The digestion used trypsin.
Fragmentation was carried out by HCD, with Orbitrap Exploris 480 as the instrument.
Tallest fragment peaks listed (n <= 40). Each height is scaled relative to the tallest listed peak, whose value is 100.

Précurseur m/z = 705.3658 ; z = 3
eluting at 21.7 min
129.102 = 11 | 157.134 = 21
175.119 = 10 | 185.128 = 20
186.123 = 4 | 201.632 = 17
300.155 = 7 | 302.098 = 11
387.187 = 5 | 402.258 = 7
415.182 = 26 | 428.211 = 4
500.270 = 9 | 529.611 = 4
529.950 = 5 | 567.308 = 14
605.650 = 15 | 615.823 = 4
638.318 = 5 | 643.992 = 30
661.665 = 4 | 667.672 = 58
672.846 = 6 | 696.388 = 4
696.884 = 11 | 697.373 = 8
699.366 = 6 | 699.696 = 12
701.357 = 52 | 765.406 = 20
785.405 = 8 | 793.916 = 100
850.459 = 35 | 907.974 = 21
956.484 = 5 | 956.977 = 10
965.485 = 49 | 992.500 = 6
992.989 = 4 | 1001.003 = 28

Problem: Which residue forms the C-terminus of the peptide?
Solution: That is arginine (R).

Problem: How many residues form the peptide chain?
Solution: The peptide is 19 residues long.

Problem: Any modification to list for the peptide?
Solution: None to report.

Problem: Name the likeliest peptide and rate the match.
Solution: IADDLGKGNITQEELDRAR
ID confidence: confident
Other candidates: n/a

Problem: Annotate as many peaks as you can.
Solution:
- a2, 157.13
- y1, 175.12
- b2, 185.13
- internal GK, 186.12
- y3++, 201.63
- b3, 300.16
- internal ADD, 302.10
- a4, 387.19
- y3, 402.26
- b4, 415.18
- y16+++, 605.65
- y10++, 615.82
- y17+++, 643.99
- y18+++, 667.67
- y11++, 672.85
- precursor-H2O+++, 699.37
- precursor-NH3+++, 699.70
- y12++, 701.36
- y13++, 765.41
- y14-NH3++, 785.41
- y14++, 793.92
- y15++, 850.46
- y16++, 907.97
- y17-H2O++, 956.48
- y17-NH3++, 956.98
- y17++, 965.49
- y18-NH3++, 992.50
- y18++, 1001.00